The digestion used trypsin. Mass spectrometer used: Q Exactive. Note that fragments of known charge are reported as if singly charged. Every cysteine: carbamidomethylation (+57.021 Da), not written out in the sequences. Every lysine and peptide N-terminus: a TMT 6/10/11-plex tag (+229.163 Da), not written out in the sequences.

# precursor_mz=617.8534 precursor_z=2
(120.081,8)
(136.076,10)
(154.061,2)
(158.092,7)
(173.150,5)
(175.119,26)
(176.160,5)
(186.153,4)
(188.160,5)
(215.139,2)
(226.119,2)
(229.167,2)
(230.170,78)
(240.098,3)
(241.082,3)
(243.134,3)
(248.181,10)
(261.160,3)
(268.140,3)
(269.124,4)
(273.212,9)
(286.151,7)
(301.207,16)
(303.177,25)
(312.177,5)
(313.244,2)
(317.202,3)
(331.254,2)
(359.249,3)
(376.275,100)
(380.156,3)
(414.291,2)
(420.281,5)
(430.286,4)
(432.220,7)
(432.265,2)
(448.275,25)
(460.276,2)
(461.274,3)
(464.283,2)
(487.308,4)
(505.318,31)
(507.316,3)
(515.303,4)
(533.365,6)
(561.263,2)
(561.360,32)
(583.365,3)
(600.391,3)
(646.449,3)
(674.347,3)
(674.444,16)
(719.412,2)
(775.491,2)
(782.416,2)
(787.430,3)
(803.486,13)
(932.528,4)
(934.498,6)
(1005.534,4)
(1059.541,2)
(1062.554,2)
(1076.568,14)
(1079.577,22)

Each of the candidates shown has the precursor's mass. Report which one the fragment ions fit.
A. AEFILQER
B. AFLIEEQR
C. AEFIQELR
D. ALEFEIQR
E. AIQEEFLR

B fits best. Match counts for b and y ions: 5 for A, 13 for B, 3 for C, 6 for D and 4 for E.

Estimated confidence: almost certain, 99%
Annotated peaks: 120.081 immonium F; 158.092 y1-NH3; 175.119 y1; 230.170 cleaved tag; 273.212 a1; 286.151 y2-NH3; 301.207 b1; 303.177 y2; 420.281 a2; 432.220 y3; 448.275 b2; 533.365 a3; 561.263 y4; 561.360 b3; 646.449 a4; 674.347 y5; 674.444 b4; 775.491 a5; 787.430 y6; 803.486 b5; 932.528 b6; 934.498 y7